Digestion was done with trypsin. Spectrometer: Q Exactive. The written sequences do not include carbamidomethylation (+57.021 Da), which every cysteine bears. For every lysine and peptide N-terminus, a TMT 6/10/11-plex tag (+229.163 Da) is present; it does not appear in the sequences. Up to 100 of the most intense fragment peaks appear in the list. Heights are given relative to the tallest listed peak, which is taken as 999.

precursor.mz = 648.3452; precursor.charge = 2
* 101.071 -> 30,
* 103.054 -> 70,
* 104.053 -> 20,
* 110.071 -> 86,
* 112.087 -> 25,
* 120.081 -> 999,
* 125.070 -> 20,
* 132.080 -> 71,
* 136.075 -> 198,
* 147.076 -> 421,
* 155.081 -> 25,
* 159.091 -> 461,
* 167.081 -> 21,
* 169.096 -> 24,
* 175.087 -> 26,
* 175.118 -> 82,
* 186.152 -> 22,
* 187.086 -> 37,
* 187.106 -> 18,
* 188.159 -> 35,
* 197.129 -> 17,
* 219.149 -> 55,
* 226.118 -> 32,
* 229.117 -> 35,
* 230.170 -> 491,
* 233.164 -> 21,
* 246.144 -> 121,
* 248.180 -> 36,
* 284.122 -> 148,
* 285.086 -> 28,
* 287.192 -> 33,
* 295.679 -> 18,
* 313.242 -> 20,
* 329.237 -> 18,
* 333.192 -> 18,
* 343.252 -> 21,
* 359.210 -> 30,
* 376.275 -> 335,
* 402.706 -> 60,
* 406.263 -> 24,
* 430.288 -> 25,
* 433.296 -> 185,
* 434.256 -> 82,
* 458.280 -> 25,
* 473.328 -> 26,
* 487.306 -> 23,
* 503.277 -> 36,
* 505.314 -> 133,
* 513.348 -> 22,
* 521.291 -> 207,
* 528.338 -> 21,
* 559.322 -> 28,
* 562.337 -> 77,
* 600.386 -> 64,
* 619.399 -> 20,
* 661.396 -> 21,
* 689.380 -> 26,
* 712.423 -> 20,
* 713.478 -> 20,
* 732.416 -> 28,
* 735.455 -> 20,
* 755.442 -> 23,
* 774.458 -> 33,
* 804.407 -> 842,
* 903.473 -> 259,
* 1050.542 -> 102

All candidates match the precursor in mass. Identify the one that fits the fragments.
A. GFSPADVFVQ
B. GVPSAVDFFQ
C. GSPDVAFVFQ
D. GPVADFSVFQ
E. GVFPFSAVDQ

Candidate A.

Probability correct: 99%
Identified fragments:
ion	m/z
immonium Q	101.071
immonium F	120.081
y_1	147.076
internal PA	169.096
y_2-NH3	229.117
whole tag	230.170
y_2	246.144
internal PAD	284.122
b_1	287.192
a_2	406.263
b_2	434.256
b_3-H2O	503.277
b_3	521.291
b_5	689.380
b_6	804.407
b_7	903.473
b_8	1050.542